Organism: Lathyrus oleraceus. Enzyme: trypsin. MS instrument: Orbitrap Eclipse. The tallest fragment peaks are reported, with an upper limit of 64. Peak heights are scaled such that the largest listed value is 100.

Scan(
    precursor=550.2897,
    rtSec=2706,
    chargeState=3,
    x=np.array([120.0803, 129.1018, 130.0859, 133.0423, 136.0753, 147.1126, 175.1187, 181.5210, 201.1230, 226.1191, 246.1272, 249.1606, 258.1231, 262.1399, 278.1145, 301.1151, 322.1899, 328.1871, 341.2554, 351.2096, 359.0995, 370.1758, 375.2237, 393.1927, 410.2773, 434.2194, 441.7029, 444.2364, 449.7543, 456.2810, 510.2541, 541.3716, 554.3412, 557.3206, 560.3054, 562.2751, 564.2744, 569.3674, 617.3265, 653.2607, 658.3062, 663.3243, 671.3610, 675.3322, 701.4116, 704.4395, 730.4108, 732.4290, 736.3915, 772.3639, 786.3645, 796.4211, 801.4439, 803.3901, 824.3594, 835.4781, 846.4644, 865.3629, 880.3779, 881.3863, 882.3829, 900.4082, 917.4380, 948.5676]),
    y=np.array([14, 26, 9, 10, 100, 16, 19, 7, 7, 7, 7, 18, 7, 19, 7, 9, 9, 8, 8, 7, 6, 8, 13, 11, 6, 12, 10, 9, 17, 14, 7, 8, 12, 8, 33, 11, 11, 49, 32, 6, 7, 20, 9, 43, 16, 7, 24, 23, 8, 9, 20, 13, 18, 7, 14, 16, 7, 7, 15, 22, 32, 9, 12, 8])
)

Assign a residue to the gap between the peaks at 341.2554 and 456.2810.
With a residue mass of 115.0269, aspartate (D) matches the gap of 115.0256.

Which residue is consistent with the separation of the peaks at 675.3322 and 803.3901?
Gap of 128.0579 observed, consistent with residue mass 128.0586 for glutamine (Q).

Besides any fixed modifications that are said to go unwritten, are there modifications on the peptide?
Yes. On the peptide: deamidation on N9.

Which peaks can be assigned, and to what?
147.1126 is y1, 262.1399 is y2, 375.2237 is y3, 560.3054 is y5, 675.3322 is y6, 803.3901 is y7, 917.4380 is y8, 341.2554 is b3, 456.2810 is b4, 569.3674 is b5, 732.4290 is b6, 846.4644 is b7, 129.1018 is y1-H2O, 130.0859 is y1-NH3, 658.3062 is y6-NH3, 786.3645 is y7-NH3, 393.1927 is y7-H2O++, 900.4082 is y8-NH3, 541.3716 is a5, 704.4395 is a6, 278.1145 is internal YN, 301.1151 is internal QN(+0.98)G, 328.1871 is internal IVD, 136.0753 is imm Y

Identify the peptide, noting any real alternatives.
KIVDLYNQN(+0.98)GQIDK, probability 0.98

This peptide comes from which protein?
7-hydroxymethyl chlorophyll a reductase, chloroplastic (KIW84_063495, A0A9D4W7U2, Pisum sativum), residues 436 to 449.

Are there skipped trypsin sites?
1 left uncut: after K1.

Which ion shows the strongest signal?
The annotation at m/z 136.0753 is imm Y, which stands for the immonium ion of tyrosine.